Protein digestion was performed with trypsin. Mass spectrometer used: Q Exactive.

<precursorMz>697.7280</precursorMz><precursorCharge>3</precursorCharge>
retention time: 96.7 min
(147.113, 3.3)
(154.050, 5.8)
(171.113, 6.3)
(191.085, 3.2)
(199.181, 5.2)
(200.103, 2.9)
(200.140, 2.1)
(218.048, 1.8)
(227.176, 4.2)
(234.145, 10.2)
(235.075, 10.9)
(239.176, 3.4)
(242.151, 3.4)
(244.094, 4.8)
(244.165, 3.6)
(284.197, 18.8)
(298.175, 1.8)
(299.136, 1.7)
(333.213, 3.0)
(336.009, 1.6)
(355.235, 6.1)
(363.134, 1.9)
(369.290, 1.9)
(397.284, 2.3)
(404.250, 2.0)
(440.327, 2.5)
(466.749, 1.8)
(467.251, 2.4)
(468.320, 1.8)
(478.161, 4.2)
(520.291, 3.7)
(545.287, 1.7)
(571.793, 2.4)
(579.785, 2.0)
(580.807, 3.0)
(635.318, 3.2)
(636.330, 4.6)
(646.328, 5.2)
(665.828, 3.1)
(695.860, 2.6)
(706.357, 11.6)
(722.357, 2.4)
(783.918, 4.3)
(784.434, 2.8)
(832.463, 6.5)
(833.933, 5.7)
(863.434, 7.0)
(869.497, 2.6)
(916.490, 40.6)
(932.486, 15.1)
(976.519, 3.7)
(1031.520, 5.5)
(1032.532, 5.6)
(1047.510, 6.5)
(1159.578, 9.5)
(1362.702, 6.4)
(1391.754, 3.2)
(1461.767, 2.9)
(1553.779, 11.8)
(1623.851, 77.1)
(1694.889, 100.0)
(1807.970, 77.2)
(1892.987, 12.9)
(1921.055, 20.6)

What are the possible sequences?
GIILAGGSGTRLYPVTMAVSK
Probability: 99%

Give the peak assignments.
{"147.113": "y1", "171.113": "b2", "199.181": "int(II-CO)", "227.176": "int(II)", "234.145": "y2", "242.151": "int(LAG)", "284.197": "b3", "298.175": "int(PVT)", "333.213": "y3", "355.235": "int(ILAG)", "397.284": "b4", "404.250": "y4", "468.320": "b5", "783.918": "y15^2", "832.463": "y8", "1623.851": "y16", "1694.889": "y17", "1807.970": "y18", "1921.055": "y19"}
Likely co-fragmented peptide: SM[Oxidation]QDPIADMLTR, 2+, precursor 697.33. Ions: b2 235.075, b3 363.134, b4 478.161, y4 520.291, y5 635.318, y6 706.357, y8 916.490, y9 1031.520, y10 1159.578